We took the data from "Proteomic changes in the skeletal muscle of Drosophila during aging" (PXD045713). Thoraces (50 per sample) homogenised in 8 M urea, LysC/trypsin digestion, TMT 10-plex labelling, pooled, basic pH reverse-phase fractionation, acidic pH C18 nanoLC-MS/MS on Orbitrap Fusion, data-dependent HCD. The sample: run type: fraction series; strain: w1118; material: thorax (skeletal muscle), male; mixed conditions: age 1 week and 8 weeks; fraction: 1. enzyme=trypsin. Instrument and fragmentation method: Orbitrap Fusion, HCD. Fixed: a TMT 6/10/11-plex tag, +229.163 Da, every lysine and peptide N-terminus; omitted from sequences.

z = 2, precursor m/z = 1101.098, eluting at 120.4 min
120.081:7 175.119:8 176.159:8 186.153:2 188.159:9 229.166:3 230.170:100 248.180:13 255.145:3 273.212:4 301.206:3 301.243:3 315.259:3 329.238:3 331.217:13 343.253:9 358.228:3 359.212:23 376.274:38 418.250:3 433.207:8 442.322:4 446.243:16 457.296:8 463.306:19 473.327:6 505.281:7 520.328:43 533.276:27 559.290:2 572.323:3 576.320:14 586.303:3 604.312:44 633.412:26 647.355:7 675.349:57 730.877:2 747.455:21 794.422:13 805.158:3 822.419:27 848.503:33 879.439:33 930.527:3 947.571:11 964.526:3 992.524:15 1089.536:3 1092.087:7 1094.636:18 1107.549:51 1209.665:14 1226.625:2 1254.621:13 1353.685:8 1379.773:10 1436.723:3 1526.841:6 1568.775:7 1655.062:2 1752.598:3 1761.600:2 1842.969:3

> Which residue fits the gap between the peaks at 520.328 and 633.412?
Spacing 113.084 -> leucine or isoleucine (L/I), residue mass 113.084.

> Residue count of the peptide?
17 amino acid residues.

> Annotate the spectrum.
376.274 y1, 463.306 y2, 520.328 y3, 633.412 y4, 747.455 y5, 848.503 y6, 947.571 y7, 1094.636 y8, 1209.665 y9, 1379.773 y11, 1526.841 y12, 1842.969 y16, 359.212 b1, 446.243 b2, 533.276 b3, 604.312 b4, 675.349 b5, 822.419 b6, 879.439 b7, 992.524 b8, 1107.549 b9, 1254.621 b10, 1353.685 b11, 1568.775 b13, 586.303 b4-18, 1089.536 b9-18, 1436.723 b12-18, 331.217 a1, 418.250 a2, 505.281 a3, 576.320 a4, 647.355 a5, 794.422 a6, 964.526 a8, 1226.625 a10, 1092.087 precursor-18(2+), 433.207 int. FGLD, 120.081 immonium F, 230.170 whole tag

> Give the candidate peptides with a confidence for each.
ESSAAFGLDFVTNLGSK (99%)

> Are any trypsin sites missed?
No, none.

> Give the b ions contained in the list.
b1, b2, b3, b4, b5, b6, b7, b8, b9, b10, b11 and b13.

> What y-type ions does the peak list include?
y1, y2, y3, y4, y5, y6, y7, y8, y9, y11, y12 and y16.

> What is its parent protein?
FI01459p (Fam114A, Q9VF39), residues 148 to 164.